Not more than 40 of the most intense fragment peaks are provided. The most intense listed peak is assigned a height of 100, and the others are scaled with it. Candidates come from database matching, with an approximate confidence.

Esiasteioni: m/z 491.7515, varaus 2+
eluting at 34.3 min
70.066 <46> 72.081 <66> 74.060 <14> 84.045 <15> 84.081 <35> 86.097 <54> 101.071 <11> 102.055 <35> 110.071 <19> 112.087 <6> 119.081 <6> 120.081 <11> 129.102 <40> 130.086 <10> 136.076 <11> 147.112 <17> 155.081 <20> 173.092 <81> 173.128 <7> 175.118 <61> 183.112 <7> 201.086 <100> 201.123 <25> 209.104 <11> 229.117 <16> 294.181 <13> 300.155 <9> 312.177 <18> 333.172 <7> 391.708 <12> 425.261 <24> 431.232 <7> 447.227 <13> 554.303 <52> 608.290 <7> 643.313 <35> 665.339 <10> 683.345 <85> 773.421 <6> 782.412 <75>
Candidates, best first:
#1 AEVEELHR (99%)
Molecular formula: C41H67N13O15
Mass error: +0.5 ppm
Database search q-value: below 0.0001
Source protein: ATP-dependent permease PDR12 (PDR12, Q02785)
Position in protein: 1129-1136
Organism: Saccharomyces cerevisiae
Labelled peaks: 175.118 is y1; 312.177 is y2; 425.261 is y3; 554.303 is y4; 683.345 is y5; 782.412 is y6; 391.708 is y6²⁺; 201.086 is b2; 300.155 is b3; 665.339 is y5-H2O; 333.172 is y5-H2O²⁺; 447.227 is y7-H2O²⁺; 173.092 is a2; 201.123 is internal EV-CO; 229.117 is internal EV; 72.081 is immonium V; 84.045 is immonium E-H2O; 86.097 is immonium L/I; 102.055 is immonium E; 110.071 is immonium H; 112.087 is immonium R-NH3

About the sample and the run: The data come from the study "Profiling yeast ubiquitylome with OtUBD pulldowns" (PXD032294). The sample under study is from Saccharomyces cerevisiae. The sample: material: whole cell lysate, affinity pulldown eluate; medium: YPD; time: mid-exponential phase. The sample was digested using trypsin. Data acquired on Q Exactive.